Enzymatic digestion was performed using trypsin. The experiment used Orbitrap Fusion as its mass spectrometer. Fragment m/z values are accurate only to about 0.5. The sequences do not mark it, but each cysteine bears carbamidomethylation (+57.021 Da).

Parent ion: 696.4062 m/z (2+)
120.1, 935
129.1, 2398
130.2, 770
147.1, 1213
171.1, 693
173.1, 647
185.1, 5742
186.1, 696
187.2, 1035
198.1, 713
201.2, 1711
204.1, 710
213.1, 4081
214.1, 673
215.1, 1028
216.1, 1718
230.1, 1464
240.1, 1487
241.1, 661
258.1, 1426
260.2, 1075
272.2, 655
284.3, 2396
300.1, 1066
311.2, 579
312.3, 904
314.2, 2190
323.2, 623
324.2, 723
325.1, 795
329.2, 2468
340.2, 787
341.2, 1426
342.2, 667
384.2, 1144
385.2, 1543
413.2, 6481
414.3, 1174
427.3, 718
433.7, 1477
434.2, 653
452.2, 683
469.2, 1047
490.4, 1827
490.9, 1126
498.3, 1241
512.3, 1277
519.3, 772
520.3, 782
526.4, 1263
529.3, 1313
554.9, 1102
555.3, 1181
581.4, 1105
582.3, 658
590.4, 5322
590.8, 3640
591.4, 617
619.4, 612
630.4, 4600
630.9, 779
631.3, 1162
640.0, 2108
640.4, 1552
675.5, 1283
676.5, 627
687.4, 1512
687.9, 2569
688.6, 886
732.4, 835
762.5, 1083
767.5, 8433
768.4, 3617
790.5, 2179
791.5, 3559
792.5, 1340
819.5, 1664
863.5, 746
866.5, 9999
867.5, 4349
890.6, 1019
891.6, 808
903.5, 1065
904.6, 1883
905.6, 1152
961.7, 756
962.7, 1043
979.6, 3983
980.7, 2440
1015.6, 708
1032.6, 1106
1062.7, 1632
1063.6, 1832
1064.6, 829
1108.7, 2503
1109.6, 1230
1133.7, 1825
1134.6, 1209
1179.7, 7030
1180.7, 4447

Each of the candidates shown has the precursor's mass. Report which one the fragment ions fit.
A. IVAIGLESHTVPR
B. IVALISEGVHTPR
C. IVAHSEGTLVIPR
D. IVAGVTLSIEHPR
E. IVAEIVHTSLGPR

Answer: E

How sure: firm, 99%
Assigned peaks:
272.2 → y2 +PR
329.2 → y3 +G
529.3 → y5 +SL
630.4 → y6 +T
767.5 → y7 +H
384.2 → y7 2+
866.5 → y8 +V
979.6 → y9 +I
490.4 → y9 2+
1108.7 → y10 +E
554.9 → y10 2+
1179.7 → y11 +A
590.4 → y11 2+
640.0 → y12 2+ +V
213.1 → b2 +IV
284.3 → b3 +A
413.2 → b4 +E
526.4 → b5 +I
762.5 → b7 +VH
863.5 → b8 +T
1063.6 → b10 +SL
311.2 → y3-H2O
512.3 → y5-NH3
961.7 → y9-H2O
630.9 → y12-H2O 2+
185.1 → a2
385.2 → a4
498.3 → a5
687.4 → precursor-H2O 2+
414.3 → b4 13C
768.4 → y7 13C
867.5 → y8 13C
980.7 → y9 13C
1064.6 → b10 13C
1109.6 → y10 13C
1180.7 → y11 13C